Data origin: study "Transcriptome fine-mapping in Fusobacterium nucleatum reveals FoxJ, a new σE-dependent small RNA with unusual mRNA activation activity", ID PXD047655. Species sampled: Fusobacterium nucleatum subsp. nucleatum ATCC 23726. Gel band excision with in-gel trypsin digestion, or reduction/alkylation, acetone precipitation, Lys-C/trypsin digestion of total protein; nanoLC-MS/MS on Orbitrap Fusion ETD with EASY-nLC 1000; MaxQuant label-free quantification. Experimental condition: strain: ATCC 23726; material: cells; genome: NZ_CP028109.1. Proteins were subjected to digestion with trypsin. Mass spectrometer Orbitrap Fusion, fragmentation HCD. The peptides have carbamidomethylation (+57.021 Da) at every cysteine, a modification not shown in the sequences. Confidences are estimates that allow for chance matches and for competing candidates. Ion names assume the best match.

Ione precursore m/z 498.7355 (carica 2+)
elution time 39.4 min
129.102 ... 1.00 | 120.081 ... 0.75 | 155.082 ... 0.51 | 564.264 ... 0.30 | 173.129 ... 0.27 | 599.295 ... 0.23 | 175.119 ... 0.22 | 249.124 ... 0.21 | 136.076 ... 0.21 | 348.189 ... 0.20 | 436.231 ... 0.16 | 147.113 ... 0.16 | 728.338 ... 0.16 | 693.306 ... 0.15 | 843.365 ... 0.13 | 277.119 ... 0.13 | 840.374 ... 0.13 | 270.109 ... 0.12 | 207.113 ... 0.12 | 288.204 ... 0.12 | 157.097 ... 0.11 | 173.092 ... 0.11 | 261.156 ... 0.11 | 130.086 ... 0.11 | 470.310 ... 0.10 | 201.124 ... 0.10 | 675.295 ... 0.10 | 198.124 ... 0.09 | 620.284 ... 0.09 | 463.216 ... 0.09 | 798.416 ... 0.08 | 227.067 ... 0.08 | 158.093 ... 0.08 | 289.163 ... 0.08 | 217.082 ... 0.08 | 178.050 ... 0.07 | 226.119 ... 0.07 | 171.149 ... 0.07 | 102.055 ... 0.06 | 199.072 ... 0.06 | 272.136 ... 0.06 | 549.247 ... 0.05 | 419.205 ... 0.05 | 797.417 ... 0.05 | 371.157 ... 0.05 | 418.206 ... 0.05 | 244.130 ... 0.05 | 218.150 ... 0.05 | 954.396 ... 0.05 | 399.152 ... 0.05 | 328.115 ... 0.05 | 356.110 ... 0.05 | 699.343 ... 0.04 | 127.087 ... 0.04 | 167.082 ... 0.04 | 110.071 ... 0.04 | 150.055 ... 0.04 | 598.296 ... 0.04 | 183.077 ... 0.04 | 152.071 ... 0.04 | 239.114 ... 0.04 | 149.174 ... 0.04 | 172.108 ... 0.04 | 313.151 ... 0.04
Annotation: y1 at 147.11 | y2 at 261.16 | y3 at 348.19 | y4 at 463.22 | y5 at 564.26 | y6 at 693.31 | y7 at 840.37 | b2 at 157.10 | y1-NH3 at 130.09 | y2-NH3 at 244.13 | y6-H2O at 675.30 | a2 at 129.10 | internal-TD-H2O at 199.07 | internal-TD at 217.08 | internal-FE-CO at 249.12 | internal-FE at 277.12 | E immonium at 102.06 | F immonium at 120.08
Best match: GVFETDSNK
Estimated probability: 0.99
Mods: none
Elemental formula: C42H65N11O17
Monoisotopic mass: 995.4560 Da
Mass error: +0.5 ppm
Intensity explained: 47%
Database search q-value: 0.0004
Protein match: GTP cyclohydrolase 1 (folE, Q8RH43)
Location: 170-178
Neutral mass: 995.456 Da
Stretches of unproven order: G1-V2